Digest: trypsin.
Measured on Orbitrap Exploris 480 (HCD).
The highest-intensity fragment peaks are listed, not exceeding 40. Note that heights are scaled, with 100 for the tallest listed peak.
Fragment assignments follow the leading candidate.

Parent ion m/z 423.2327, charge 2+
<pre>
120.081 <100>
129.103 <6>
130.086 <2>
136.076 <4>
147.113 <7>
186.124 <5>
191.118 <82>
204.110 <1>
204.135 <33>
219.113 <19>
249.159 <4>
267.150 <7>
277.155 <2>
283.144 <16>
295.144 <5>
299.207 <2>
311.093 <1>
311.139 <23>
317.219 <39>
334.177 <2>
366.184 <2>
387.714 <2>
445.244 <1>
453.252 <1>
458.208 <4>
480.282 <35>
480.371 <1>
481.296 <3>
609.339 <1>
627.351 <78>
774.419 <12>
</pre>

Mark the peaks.
120.081 [Imm-F] | 129.103 [y1-H2O] | 130.086 [y1-NH3] | 136.076 [Imm-Y] | 147.113 [y1] | 186.124 [y2-H2O] | 191.118 [a2] | 204.135 [y2] | 219.113 [b2] | 249.159 [internal YL-CO] | 267.150 [internal FF-CO] | 277.155 [internal YL] | 283.144 [internal FY-CO] | 295.144 [internal FF] | 299.207 [y3-H2O] | 311.139 [internal FY] | 317.219 [y3] | 334.177 [internal YLG] | 366.184 [b3] | 387.714 [y6++] | 458.208 [internal FFY] | 480.282 [y4] | 627.351 [y5] | 774.419 [y6]

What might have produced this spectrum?
AFFYLGK [99%]

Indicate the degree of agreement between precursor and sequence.
Theory gives m/z 423.2314; the error is then +3.0 ppm.